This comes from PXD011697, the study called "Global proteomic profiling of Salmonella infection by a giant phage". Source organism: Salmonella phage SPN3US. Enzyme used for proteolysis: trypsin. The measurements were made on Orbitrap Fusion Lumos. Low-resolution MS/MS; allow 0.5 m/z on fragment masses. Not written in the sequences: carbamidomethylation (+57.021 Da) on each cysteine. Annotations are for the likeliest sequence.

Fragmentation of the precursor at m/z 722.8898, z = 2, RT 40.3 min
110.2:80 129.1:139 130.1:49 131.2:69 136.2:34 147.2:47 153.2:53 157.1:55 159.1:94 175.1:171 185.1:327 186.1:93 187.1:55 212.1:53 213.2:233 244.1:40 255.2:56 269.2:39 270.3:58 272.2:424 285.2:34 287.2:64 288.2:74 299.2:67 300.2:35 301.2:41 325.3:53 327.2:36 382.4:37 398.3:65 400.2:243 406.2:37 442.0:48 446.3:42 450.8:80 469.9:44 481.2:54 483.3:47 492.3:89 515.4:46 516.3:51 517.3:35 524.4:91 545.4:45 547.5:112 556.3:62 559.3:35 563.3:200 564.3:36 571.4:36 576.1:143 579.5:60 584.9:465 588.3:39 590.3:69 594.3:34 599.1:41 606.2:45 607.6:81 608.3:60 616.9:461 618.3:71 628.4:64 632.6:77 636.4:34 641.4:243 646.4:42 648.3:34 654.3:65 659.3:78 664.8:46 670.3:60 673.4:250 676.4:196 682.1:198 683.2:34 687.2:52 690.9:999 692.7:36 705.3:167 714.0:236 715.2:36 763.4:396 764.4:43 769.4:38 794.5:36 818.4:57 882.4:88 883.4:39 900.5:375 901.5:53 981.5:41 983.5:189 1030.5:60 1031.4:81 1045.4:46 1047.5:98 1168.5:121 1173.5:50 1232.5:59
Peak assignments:
175.1 → y1 +R
272.2 → y2 +P
400.2 → y3 +K
563.3 → y4 +Y
676.4 → y5 +L
763.4 → y6 +S
900.5 → y7 +H
450.8 → y7(2+)
1047.5 → y8 +M[Oxidation]
524.4 → y8(2+)
588.3 → y9(2+) +Q
1232.5 → y10 +G
616.9 → y10(2+)
673.4 → y11(2+) +L
213.2 → b2 +VL
270.3 → b3 +G
398.3 → b4 +Q
769.4 → b7 +M[Oxidation]HS
882.4 → b8 +L
1045.4 → b9 +Y
1173.5 → b10 +K
157.1 → y1-18
1030.5 → y8-17
185.1 → a2
654.3 → a6
714.0 → prec-18(2+)
110.2 → Imm-H
136.2 → Imm-Y
564.3 → y4 13C
764.4 → y6 13C
901.5 → y7 13C
Candidate: VLGQM[Oxidation]HSLYKPR
Confidence: 99%
Other candidates: none
Modifications: oxidation on M5 | Calculated mass: 1443.7657 Da | Cleavages seen: 11 of 11 | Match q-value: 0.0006 | Precursor neutral mass: 1443.765 Da